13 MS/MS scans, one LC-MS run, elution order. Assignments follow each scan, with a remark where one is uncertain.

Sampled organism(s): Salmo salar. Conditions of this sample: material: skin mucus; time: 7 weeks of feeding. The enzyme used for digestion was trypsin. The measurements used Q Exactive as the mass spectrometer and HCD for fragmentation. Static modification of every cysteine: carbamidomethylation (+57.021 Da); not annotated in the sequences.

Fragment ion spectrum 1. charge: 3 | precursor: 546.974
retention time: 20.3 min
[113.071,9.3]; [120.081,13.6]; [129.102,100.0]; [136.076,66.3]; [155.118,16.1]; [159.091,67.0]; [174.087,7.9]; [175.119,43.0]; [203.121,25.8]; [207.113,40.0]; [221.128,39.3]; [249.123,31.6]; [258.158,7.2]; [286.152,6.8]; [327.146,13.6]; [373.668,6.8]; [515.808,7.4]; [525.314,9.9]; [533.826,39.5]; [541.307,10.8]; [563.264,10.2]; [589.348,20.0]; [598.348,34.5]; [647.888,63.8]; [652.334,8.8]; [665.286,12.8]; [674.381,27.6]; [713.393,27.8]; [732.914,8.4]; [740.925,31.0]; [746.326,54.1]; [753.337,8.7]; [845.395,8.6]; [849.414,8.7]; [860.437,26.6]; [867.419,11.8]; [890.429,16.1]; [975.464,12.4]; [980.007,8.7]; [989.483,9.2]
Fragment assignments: [(175.119, "y1"), (541.307, "y5"), (533.826, "y9 2+"), (598.348, "y10 2+"), (647.888, "y11 2+"), (740.925, "y12 2+"), (732.914, "b13 2+"), (652.334, "y6-NH3"), (525.314, "y9-NH3 2+"), (589.348, "y10-H2O 2+"), (327.146, "b3-H2O"), (159.091, "imm. W")]
Candidate: GTWVELKRQPTAPR
How sure: very likely
Other contenders: n/a
Share of listed intensity explained: 36%
Observed mass: 1637.900 Da

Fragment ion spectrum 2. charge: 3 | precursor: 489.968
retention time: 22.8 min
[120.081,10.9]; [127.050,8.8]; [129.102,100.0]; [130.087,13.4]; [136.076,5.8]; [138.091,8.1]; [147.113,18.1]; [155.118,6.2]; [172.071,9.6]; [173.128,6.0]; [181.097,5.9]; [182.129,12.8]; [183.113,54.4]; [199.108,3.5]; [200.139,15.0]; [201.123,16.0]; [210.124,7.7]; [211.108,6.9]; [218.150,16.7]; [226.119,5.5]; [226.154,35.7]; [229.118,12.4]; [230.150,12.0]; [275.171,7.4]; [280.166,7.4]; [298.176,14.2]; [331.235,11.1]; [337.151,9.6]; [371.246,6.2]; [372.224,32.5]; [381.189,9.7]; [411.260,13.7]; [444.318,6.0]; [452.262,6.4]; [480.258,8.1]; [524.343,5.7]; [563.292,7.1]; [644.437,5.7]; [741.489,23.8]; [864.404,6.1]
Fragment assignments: [(147.113, "y1"), (218.150, "y2"), (331.235, "y3"), (444.318, "y4"), (644.437, "y6"), (741.489, "y7"), (371.246, "y7 2+"), (129.102, "y1-H2O"), (130.087, "y1-NH3"), (201.123, "y2-NH3"), (210.124, "b2-H2O"), (211.108, "b2-NH3"), (381.189, "b4-H2O"), (480.258, "b5-H2O"), (200.139, "a2"), (280.166, "internal PTV-H2O"), (298.176, "internal PTV"), (411.260, "internal PTVI"), (524.343, "internal PTVII")]
Candidate: QVGNVTKPTVIIAK
How sure: very likely
Other contenders: n/a
Share of listed intensity explained: 53%
Species: Salmo salar
Observed mass: 1466.882 Da

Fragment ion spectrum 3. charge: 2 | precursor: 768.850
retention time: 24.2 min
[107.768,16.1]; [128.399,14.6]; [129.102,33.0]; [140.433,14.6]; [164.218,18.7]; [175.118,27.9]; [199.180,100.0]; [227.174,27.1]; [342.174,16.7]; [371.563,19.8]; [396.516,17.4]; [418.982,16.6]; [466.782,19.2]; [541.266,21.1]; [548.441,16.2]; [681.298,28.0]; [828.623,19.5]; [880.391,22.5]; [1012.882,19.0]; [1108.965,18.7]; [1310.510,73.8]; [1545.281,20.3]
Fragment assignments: [(175.118, "y1"), (681.298, "y7"), (880.391, "y9"), (1310.510, "y13"), (227.174, "b2"), (199.180, "a2")]
Candidate: LIGEDEAQSSSGMGR
How sure: very likely
Other contenders: n/a
Share of listed intensity explained: 48%
Species: Salmo salar
Observed mass: 1535.685 Da

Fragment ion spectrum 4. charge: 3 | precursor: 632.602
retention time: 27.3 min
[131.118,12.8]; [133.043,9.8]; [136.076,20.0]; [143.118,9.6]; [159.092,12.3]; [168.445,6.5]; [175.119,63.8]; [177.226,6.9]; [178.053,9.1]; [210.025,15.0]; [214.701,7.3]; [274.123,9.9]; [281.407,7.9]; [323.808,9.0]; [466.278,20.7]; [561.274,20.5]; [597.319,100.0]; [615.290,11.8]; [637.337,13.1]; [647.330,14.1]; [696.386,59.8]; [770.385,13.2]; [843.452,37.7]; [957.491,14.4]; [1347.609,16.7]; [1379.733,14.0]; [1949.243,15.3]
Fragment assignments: [(175.119, "y1"), (466.278, "y3"), (597.319, "y4"), (696.386, "y5"), (843.452, "y6"), (957.491, "y7"), (274.123, "b2"), (133.043, "imm. C(cam)"), (136.076, "imm. Y")]
Candidate: LCM[Oxidation]QDDCNFVMYKR
How sure: near certain
Other contenders: n/a
Share of listed intensity explained: 61%
Species: Salmo salar
Observed mass: 1894.784 Da

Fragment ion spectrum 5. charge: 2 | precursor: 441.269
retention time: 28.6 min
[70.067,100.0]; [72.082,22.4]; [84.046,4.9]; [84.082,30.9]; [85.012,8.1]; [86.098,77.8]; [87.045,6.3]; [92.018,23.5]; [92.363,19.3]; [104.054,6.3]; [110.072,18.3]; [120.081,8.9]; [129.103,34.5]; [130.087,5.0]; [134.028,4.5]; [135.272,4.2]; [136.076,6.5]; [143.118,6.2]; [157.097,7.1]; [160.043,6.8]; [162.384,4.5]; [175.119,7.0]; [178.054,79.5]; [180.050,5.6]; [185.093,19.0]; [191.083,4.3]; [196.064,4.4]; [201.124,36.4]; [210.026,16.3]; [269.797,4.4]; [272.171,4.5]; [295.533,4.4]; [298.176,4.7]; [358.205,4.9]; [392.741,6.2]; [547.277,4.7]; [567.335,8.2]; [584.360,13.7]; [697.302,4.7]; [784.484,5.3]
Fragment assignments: no ion series assigned
Candidate: no reliable match
Observed mass: 880.523 Da

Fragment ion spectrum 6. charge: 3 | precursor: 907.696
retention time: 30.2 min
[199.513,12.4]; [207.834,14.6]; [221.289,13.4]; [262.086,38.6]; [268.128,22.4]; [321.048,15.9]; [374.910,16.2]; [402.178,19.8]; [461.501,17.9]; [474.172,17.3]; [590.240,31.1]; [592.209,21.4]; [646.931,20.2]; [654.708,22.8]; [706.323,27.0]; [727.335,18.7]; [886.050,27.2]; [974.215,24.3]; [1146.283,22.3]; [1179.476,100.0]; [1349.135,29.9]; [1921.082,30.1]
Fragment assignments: [(706.323, "y6"), (1179.476, "y10"), (590.240, "y10 2+"), (262.086, "b2"), (402.178, "y7-H2O 2+")]
Candidate: TCPLSMQYQECGSPCTDTCSNPK
How sure: toss-up
Other contenders: n/a
Observed mass: 2720.066 Da

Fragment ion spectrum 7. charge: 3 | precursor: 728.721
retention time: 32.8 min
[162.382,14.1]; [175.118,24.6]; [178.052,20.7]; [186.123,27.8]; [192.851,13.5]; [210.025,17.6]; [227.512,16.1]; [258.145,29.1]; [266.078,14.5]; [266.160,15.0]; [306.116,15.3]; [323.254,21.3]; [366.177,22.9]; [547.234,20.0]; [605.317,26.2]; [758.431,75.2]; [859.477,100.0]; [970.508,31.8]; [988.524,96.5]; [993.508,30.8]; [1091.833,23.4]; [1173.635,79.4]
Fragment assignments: [(175.118, "y1"), (758.431, "y6"), (859.477, "y7"), (988.524, "y8"), (1173.635, "y10"), (366.177, "b3"), (970.508, "y8-H2O"), (993.508, "b9-H2O"), (186.123, "internal GK"), (258.145, "internal KE"), (266.160, "internal HK")]
Candidate: [Acetyl]-VSHKEFVAAGKETGLQVWR
How sure: very likely
Other contenders: n/a
Share of listed intensity explained: 72%
Species: Salmo salar
Observed mass: 2183.141 Da

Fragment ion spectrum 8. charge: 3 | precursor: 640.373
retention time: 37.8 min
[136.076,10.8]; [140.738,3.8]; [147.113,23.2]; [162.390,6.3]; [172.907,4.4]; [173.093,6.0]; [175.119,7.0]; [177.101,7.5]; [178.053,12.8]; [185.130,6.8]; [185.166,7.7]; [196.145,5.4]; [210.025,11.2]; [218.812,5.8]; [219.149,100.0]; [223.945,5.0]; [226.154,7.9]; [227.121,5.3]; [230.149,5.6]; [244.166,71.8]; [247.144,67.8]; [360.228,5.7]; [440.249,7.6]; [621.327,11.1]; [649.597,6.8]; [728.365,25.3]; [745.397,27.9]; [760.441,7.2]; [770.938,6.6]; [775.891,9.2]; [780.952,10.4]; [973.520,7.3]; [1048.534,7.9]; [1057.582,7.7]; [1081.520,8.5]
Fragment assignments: [(147.113, "y1"), (244.166, "y2"), (760.441, "y7"), (247.144, "b2"), (360.228, "b3"), (226.154, "y2-H2O"), (219.149, "a2"), (173.093, "internal AT"), (185.130, "internal IA"), (230.149, "internal TK")]
Candidate: FVIATATKVDISGMKIPK
How sure: very likely
Other contenders: n/a
Share of listed intensity explained: 57%
Species: Salmo salar
Observed mass: 1918.097 Da

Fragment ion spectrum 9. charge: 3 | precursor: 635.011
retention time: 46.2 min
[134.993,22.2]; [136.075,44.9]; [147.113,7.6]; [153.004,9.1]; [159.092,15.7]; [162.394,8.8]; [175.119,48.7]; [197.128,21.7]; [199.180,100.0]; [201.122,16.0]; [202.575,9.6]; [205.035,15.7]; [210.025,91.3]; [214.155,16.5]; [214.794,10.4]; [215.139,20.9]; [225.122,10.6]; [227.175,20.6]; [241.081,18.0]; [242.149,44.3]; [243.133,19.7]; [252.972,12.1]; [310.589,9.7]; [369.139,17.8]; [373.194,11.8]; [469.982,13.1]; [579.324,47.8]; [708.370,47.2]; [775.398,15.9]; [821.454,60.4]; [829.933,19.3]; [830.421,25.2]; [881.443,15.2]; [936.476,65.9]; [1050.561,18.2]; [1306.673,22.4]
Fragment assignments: [(175.119, "y1"), (579.324, "y4"), (708.370, "y5"), (821.454, "y6"), (936.476, "y7"), (1306.673, "y10"), (227.175, "b2"), (830.421, "y13-NH3 2+"), (199.180, "a2"), (214.155, "internal LQ-CO"), (215.139, "internal LE-CO"), (225.122, "internal LE-H2O"), (242.149, "internal LQ"), (243.133, "internal LE")]
Candidate: ILQLEEQLDLEFKER
How sure: near certain
Other contenders: n/a
Share of listed intensity explained: 56%
Species: Salmo salar
Observed mass: 1902.011 Da

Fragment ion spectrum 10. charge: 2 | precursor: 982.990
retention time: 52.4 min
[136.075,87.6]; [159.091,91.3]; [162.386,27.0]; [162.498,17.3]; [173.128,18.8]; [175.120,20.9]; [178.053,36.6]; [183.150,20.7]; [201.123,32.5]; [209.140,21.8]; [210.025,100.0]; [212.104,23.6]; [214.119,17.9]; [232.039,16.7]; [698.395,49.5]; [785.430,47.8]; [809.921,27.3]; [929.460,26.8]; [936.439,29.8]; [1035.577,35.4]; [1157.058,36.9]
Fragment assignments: no ion series assigned
Candidate: no reliable match
Observed mass: 1963.965 Da

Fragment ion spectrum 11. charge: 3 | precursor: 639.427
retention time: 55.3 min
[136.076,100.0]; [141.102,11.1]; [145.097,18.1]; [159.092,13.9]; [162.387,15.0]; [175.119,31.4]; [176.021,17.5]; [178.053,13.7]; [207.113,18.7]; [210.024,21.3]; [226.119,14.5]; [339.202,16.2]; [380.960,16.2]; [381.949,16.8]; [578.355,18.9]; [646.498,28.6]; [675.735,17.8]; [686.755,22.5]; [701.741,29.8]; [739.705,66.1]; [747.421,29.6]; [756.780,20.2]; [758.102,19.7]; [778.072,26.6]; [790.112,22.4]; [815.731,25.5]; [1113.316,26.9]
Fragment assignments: no ion series assigned
Candidate: unassigned
Observed mass: 1915.259 Da

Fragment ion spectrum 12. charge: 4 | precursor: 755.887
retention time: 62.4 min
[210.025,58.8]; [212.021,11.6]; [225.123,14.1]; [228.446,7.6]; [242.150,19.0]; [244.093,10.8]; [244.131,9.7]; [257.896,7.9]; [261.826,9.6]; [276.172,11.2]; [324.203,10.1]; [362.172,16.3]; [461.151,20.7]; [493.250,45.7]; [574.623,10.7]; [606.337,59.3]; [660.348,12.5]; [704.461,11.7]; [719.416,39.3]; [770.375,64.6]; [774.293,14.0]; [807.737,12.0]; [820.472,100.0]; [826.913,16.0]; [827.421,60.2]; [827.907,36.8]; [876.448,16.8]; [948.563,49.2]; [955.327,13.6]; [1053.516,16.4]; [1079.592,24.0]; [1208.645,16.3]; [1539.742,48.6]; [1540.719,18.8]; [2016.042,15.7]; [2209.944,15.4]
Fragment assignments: no ion series assigned
Candidate: no peptide assigned
Observed mass: 3019.519 Da

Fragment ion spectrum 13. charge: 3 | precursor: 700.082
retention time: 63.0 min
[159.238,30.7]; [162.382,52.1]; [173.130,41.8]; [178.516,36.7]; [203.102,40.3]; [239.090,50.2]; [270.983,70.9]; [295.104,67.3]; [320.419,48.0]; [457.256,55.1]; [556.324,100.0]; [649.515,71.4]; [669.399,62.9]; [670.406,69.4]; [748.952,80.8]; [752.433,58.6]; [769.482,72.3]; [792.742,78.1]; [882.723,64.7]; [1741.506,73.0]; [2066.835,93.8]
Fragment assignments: no ion series assigned
Candidate: no reliable match
Observed mass: 2097.224 Da